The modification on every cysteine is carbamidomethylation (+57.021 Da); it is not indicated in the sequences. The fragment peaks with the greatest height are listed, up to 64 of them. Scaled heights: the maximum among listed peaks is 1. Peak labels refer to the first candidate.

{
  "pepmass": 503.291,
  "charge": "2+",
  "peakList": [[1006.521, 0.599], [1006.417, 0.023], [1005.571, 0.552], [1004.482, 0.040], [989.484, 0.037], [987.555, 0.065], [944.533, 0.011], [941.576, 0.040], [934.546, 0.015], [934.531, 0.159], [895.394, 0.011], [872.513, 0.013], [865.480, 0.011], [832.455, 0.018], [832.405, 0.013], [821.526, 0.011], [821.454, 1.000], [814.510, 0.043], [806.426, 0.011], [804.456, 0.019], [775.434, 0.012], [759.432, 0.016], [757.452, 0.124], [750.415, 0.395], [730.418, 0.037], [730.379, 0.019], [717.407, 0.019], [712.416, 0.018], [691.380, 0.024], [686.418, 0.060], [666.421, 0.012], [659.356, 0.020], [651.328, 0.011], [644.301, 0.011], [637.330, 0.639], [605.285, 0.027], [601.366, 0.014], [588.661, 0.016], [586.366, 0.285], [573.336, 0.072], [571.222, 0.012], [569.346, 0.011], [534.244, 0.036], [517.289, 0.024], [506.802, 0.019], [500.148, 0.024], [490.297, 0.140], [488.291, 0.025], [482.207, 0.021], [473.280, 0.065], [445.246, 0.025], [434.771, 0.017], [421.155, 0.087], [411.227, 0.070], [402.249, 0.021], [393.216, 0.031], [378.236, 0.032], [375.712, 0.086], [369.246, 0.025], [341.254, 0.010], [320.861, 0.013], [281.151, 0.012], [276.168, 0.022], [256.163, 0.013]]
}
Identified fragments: y6 = 821.454, y4 = 637.330, p = 1005.571, y5 = 750.415, y3 = 490.297, y6-CH4SO = 757.452, y5++ = 375.712, y4-CH4SO = 573.336, y6++ = 411.227, y3-NH3 = 473.280, y5-CH4SO = 686.418, b6 = 730.418, internal-LALM[Oxidation] = 445.246, b4 = 369.246, y2 = 276.168, b6-H2O = 712.416, y7 = 934.546, b3 = 256.163, b6-CH4SO = 666.421, a4 = 341.254
Proposed sequence: ALALM[Oxidation]K[hydroxyisobutyryl]TR 90%
Molecular formula: C43H80N12O13S
Theoretical neutral mass: 1004.5689 Da
Cleavages seen: 6 of 7
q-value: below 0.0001

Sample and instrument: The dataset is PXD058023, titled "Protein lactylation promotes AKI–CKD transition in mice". Sample: Mus musculus. The study asks whether protein lactylation drives the transition from acute kidney injury to chronic kidney disease in mice. Severe and moderate ischemic AKI models (35 or 25 min bilateral renal ischemia) were compared, and the lactylome of kidney tissue was profiled over time after injury. The sample: material: kidney. The digesting enzyme was trypsin. Which instrument? timsTOF Pro. Fragments with a clear isotope pattern were recalculated as singly charged ions.